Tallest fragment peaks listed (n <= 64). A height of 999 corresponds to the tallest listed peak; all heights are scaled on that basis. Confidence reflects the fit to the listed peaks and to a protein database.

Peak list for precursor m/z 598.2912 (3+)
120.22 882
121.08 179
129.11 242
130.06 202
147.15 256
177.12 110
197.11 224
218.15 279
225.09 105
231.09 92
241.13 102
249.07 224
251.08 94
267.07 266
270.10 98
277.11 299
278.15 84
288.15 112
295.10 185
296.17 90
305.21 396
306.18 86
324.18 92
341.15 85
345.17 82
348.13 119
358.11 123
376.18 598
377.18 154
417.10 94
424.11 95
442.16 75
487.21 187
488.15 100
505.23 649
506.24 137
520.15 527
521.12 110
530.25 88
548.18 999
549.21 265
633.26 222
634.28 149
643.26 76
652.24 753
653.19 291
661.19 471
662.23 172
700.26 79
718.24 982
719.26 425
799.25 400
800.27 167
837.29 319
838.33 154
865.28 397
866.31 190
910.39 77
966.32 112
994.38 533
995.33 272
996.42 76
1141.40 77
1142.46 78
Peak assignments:
| m/z | ion |
|---|---|
| 147.15 | y1 |
| 218.15 | y2 |
| 305.21 | y3 |
| 376.18 | y4 |
| 505.23 | y5 |
| 652.24 | y6 |
| 799.25 | y7 |
| 225.09 | b2 |
| 548.18 | b5 |
| 661.19 | b6 |
| 718.24 | b7 |
| 865.28 | b8 |
| 994.38 | b9 |
| 1141.40 | b10 |
| 129.11 | y1-H2O |
| 288.15 | y3-NH3 |
| 358.11 | y4-H2O |
| 487.21 | y5-H2O |
| 910.39 | y8-H2O |
| 530.25 | b5-H2O |
| 643.26 | b6-H2O |
| 424.11 | b8-H2O++ |
| 197.11 | a2 |
| 633.26 | a6 |
| 120.22 | imm(F) |
| 377.18 | y4 isotope |
| 506.24 | y5 isotope |
| 549.21 | b5 isotope |
| 653.19 | y6 isotope |
| 662.23 | b6 isotope |
| 719.26 | b7 isotope |
| 800.27 | y7 isotope |
| 866.31 | b8 isotope |
| 995.33 | b9 isotope |
Proposed sequence: (-nh3)-QLADHLGFEFFEASAK
Est. probability: 99%
Mods: ammonia loss on the N-terminus; Elemental formula: C84H117N19O25; Precursor error: +2.8 ppm; Matched intensity: 72%; Backbone bonds with an ion: 12 of 15; Protein: Ras-related protein Rab-3A (Rab3a, P63011); Location: 152-167; Taxon: Mus musculus; Precursor neutral mass: 1791.852 Da

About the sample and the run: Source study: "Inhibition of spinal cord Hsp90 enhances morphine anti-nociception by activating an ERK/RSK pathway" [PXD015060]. The sample derives from Mus musculus. Experimental condition: material: spinal cord lysate; extract: SDS-PAGE gel slice, in-gel trypsin digest. Analysis was carried out on Orbitrap Fusion Lumos. Fragments were measured at unit resolution, so match them within 0.5 m/z.